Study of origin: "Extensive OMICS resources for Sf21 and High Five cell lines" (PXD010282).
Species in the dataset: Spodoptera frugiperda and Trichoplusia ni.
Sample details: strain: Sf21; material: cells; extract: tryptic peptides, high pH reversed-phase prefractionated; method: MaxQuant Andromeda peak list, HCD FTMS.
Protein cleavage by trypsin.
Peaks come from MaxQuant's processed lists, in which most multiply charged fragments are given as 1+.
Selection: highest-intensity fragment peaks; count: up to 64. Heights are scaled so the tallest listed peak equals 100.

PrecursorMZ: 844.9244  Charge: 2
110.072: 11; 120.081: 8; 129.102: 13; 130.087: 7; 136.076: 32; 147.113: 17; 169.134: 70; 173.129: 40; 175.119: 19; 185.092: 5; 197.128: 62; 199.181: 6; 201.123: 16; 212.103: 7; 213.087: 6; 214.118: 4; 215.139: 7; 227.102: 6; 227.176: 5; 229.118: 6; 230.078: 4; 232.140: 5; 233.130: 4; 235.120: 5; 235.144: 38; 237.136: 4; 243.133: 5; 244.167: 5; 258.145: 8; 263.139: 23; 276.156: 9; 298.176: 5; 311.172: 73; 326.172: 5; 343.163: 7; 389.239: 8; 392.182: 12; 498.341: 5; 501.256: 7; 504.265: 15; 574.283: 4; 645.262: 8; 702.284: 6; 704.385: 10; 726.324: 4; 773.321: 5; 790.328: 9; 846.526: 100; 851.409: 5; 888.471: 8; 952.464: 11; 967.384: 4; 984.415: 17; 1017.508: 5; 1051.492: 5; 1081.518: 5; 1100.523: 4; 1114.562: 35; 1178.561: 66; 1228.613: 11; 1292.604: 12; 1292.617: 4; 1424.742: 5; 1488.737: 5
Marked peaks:
ion	m/z
y1 +K	147.113
y2 +E	276.156
y3 +I	389.239
y4 +D	504.265
y6 +TV	704.385
y8 +TM(ox)	952.464
y10 +PE	1178.561
y11 +N	1292.604
y13 +PV	1488.737
b2 +TV	201.123
b3 +P	298.176
y1-H2O	129.102
y1-NH3	130.087
y2-H2O	258.145
y8-CH4SO	888.471
y9-CH4SO	1017.508
y10-CH4SO	1114.562
y11-CH4SO	1228.613
a2	173.129
internal PVN	311.172
Rank 1: TVPVNPETM(ox)TVDIEK, very high
Molecular formula: C72H121N17O27S; Monoisotopic mass: 1687.8339 Da; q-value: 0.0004; Precursor neutral mass: 1687.834 Da; Order not fixed by the main ion series: T1-V2, P6-E7, T8-M9, T10-V11